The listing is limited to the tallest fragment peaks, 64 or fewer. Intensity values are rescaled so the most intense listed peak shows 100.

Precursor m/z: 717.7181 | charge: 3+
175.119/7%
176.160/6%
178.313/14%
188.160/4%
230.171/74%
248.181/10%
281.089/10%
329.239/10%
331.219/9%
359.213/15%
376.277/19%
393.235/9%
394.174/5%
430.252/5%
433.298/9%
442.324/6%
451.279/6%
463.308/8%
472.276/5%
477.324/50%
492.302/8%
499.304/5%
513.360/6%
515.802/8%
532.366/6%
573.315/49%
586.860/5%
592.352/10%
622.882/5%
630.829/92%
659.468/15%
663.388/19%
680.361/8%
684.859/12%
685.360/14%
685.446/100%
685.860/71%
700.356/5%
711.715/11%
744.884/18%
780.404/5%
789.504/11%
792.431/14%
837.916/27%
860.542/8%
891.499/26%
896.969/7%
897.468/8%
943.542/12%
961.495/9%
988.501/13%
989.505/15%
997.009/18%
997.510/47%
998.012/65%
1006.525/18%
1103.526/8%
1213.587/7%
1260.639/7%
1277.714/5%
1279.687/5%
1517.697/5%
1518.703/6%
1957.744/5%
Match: [TMT6plex]-EANK[TMT6plex]EDDVEADTK[TMT6plex]
ID confidence: 99%
PTMs: a TMT 6/10/11-plex tag on the N-terminus, a TMT 6/10/11-plex tag on K4 and a TMT 6/10/11-plex tag on K13
Molecular formula: C82[13C]12H154N19[15N]3O34
Mass error: +0.6 ppm
Share of listed intensity explained: 47%
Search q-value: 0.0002
Precursor neutral mass: 2150.132 Da
Residues whose order the peaks leave open: N3-K4
Peak identities:
376.277,y1
477.324,y2
592.352,y3
663.388,y4
792.431,y5
891.499,y6
1006.525,y7
896.969,y12++
359.213,b1
430.252,b2
451.279,b4++
515.802,b5++
573.315,b6++
1260.639,b7
630.829,b7++
680.361,b8++
744.884,b9++
780.404,b10++
837.916,b11++
989.505,y7-NH3
331.219,a1
711.715,precursor-H2O+++
230.171,cleaved tag
897.468,y12++ 13C

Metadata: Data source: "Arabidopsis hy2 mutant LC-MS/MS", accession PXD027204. The sample originates from Arabidopsis thaliana. The enzyme used for digestion was trypsin. Which instrument and fragmentation? Orbitrap Fusion Lumos and HCD.